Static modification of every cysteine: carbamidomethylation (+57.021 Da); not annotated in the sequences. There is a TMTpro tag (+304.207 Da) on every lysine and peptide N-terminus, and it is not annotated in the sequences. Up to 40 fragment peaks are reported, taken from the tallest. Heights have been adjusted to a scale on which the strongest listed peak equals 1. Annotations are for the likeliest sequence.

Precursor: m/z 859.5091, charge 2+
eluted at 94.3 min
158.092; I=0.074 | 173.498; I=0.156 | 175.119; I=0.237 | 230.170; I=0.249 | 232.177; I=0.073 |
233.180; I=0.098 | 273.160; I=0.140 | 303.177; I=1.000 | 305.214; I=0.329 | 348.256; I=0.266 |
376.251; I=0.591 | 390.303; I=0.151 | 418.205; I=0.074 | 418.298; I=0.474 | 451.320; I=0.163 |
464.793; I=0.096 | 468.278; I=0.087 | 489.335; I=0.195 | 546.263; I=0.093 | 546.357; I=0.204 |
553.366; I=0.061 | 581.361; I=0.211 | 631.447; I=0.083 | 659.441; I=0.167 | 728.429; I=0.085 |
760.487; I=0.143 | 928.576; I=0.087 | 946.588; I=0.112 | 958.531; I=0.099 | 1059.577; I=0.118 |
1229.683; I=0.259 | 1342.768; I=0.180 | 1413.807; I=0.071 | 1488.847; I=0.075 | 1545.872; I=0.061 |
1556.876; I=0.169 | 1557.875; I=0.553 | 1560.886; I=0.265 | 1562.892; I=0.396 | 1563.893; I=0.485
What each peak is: 175.119: y1 | 303.177: y3 | 418.205: y4 | 546.263: y5 | 958.531: y9 | 1059.577: y10 | 1229.683: y12 | 1342.768: y13 | 376.251: b1 | 489.335: b2 | 546.357: b3 | 659.441: b4 | 760.487: b5 | 946.588: b7 | 158.092: y1-NH3 | 928.576: b7-H2O | 348.256: a1 | 631.447: a4 | 305.214: intact tag
Assignment: ALGLTVSLIQDAGR
Est. probability: 0.99
Molecular formula: C69[13C]7H133N19[15N]2O23
Theoretical neutral mass: 1717.0059 Da
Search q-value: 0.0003
Protein match: Peptidyl-tRNA hydrolase 2, mitochondrial (Ptrh2, F6S1A7)
Residues: 137-150
Taxon: Rattus norvegicus
Residues the ladder does not order: V6-S7, A12-G13

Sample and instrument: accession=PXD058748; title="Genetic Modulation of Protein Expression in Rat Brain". This sample is of Rattus norvegicus origin. Sample conditions: material: whole brain. Digest: trypsin. The mass spectrometer used was Orbitrap Fusion, with HCD as the fragmentation method.